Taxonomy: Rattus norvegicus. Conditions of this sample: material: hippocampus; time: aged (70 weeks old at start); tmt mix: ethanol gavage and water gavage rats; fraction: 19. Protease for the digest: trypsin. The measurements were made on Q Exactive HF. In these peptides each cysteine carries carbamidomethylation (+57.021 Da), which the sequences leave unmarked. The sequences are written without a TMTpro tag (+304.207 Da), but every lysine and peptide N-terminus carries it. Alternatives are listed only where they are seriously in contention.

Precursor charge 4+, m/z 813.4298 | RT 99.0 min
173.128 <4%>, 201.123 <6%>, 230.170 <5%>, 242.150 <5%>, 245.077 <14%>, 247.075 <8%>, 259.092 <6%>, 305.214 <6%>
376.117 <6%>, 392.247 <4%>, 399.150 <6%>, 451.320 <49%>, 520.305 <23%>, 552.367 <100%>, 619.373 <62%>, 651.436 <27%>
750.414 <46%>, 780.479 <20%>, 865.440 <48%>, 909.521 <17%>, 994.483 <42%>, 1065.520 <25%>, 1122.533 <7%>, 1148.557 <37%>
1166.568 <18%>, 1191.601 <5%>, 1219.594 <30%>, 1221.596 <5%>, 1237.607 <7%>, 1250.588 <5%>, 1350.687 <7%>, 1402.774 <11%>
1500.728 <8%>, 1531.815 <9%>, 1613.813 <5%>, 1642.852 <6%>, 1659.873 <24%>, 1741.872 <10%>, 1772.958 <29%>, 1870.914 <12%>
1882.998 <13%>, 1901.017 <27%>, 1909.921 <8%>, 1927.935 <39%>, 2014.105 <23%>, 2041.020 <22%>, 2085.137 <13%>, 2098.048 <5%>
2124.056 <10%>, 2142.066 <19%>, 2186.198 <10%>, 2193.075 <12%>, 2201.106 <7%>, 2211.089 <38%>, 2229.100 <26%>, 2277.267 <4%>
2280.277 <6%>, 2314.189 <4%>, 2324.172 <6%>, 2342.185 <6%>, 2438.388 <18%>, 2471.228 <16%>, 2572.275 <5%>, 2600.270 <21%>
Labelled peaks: y1 +K 451.320; y2 +T 552.367; y3 +V 651.436; y4 +E 780.479; y5 +E 909.521; y11 1531.815; y12 +Q 1659.873; y13 +L 1772.958; y14 +Q 1901.017; y15 +L 2014.105; y16 +A 2085.137; y17 +T 2186.198; b1 +S 392.247; b2 +Q 520.305; b3 +V 619.373; b4 +M 750.414; b5 +D 865.440; b6 +E 994.483; b7 +A 1065.520; b8 +T 1166.568; b9 +A 1237.607; b10 +L 1350.687; b14 1870.914; b15 +G 1927.935; b16 +L 2041.020; b17 +T 2142.066; b18 +S 2229.100; b19 +I 2342.185; b20 +E 2471.228; b21 +E 2600.270; y12-NH3 1642.852; y14-H2O 1882.998; b8-H2O 1148.557; b9-H2O 1219.594; b15-H2O 1909.921; b17-H2O 2124.056; b18-H2O 2211.089; b19-H2O 2324.172; a18 2201.106; a19 2314.189; a21 2572.275; int. SI-CO 173.128; int. SI 201.123; int. LQ 242.150; int. DE 245.077; int. MD 247.075; int. EE 259.092; int. MDE 376.117; tag ion 305.214
Candidate: SQVMDEATALQLQEGLTSIEEVTK and a sodium ion in place of a proton (+21.982 Da), position not fixed by the fragments
Estimated confidence: 90%
Source protein: Plectin (Plec, P30427); Organism: Rattus norvegicus; Measured neutral mass: 3249.690 Da